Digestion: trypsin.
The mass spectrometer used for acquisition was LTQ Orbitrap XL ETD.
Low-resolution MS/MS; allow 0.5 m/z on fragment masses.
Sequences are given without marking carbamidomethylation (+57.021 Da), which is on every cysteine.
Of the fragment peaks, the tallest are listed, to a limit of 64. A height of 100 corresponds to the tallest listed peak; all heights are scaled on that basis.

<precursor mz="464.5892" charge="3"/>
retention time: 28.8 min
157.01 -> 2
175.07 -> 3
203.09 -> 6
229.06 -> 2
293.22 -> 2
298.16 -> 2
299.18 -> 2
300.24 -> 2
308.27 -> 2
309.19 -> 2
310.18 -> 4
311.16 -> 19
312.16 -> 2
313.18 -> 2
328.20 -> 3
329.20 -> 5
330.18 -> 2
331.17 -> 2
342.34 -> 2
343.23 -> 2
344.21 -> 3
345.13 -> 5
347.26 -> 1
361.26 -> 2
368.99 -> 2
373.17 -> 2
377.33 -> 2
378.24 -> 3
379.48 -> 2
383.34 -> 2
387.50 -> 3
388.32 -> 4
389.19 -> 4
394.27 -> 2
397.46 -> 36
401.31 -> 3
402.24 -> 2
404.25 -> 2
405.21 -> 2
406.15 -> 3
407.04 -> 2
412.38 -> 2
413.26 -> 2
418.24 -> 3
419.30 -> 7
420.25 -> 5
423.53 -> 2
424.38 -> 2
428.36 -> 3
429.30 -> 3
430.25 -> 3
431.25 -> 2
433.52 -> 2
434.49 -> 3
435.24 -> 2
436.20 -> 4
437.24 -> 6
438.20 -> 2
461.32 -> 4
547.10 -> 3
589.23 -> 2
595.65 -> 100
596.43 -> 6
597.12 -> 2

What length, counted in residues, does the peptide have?
The peptide has 13 residues.

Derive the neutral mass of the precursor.
1390.746 Da, calculated as (m/z − 1.00728) × 3.

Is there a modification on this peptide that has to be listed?
No.

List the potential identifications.
TTPSVVAFKGQEK
Match confidence: 95%
Competing matches: none close

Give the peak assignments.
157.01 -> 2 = ?
175.07 -> 3 = ?
203.09 -> 6 = b2+
229.06 -> 2 = ?
293.22 -> 2 = ?
298.16 -> 2 = ?
299.18 -> 2 = ?
300.24 -> 2 = ?
308.27 -> 2 = ?
309.19 -> 2 = ?
310.18 -> 4 = ?
311.16 -> 19 = ?
312.16 -> 2 = ?
313.18 -> 2 = ?
328.20 -> 3 = ?
329.20 -> 5 = ?
330.18 -> 2 = ?
331.17 -> 2 = ?
342.34 -> 2 = ?
343.23 -> 2 = ?
344.21 -> 3 = ?
345.13 -> 5 = ?
347.26 -> 1 = ?
361.26 -> 2 = ?
368.99 -> 2 = ?
373.17 -> 2 = ?
377.33 -> 2 = ?
378.24 -> 3 = ?
379.48 -> 2 = ?
383.34 -> 2 = ?
387.50 -> 3 = ?
388.32 -> 4 = ?
389.19 -> 4 = ?
394.27 -> 2 = ?
397.46 -> 36 = y11+++
401.31 -> 3 = ?
402.24 -> 2 = ?
404.25 -> 2 = ?
405.21 -> 2 = ?
406.15 -> 3 = ?
407.04 -> 2 = ?
412.38 -> 2 = ?
413.26 -> 2 = ?
418.24 -> 3 = ?
419.30 -> 7 = ?
420.25 -> 5 = ?
423.53 -> 2 = ?
424.38 -> 2 = ?
428.36 -> 3 = ?
429.30 -> 3 = ?
430.25 -> 3 = ?
431.25 -> 2 = ?
433.52 -> 2 = ?
434.49 -> 3 = ?
435.24 -> 2 = ?
436.20 -> 4 = ?
437.24 -> 6 = ?
438.20 -> 2 = ?
461.32 -> 4 = y4+
547.10 -> 3 = ?
589.23 -> 2 = ?
595.65 -> 100 = y11++
596.43 -> 6 = ?
597.12 -> 2 = ?